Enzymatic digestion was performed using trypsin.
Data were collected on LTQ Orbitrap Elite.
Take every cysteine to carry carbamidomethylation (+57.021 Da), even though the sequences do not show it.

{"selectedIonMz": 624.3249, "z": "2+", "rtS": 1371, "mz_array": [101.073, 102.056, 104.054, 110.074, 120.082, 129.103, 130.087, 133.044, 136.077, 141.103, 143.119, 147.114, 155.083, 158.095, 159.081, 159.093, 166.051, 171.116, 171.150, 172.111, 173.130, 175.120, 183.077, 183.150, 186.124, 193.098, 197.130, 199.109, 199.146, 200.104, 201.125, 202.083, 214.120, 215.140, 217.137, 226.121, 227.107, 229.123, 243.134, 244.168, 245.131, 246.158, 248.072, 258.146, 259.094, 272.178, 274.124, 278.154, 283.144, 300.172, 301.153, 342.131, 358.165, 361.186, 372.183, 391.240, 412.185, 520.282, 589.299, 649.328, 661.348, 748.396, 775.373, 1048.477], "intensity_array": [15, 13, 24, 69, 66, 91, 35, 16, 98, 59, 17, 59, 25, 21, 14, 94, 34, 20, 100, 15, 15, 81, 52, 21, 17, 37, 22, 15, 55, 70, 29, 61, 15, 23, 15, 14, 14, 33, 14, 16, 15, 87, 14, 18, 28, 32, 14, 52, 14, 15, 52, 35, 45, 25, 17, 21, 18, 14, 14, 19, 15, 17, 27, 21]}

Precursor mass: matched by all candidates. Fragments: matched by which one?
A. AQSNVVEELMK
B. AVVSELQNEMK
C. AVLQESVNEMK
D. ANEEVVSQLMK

Choose A, AQSNVVEELMK.

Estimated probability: 0.99
Peak identities: 101.073: Q immonium, 102.056: E immonium, 104.054: M immonium, 129.103: y1-H2O, 130.087: y1-NH3, 147.114: y1, 172.111: a2, 183.077: b2-NH3, 200.104: b2, 278.154: y2, 391.240: y3, 520.282: y4, 649.328: y5, 748.396: y6